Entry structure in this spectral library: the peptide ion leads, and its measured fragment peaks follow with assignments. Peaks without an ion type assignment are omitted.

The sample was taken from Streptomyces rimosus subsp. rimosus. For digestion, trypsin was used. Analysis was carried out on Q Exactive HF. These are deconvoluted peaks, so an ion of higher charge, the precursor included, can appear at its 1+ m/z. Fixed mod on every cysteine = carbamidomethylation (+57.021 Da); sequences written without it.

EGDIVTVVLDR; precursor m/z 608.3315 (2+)
84.045	8	immonium E-H2O
86.097	100	immonium L/I
88.040	7	immonium D
102.056	10	a1
112.087	3	immonium R-NH3
158.093	3	y1-NH3
159.077	3	a2
169.062	4	b2-H2O
175.120	35	y1
187.071	3	b2
284.089	21	b3-H2O
286.141	4	int(GDI)
302.099	22	b3
386.205	3	y3-NH3
387.189	8	a4
397.172	7	b4-H2O
403.233	6	y3
415.184	6	b4
502.301	14	y4
601.371	12	y5
702.417	60	y6
801.486	48	y7
1215.657	31	precursor
How sure: near certain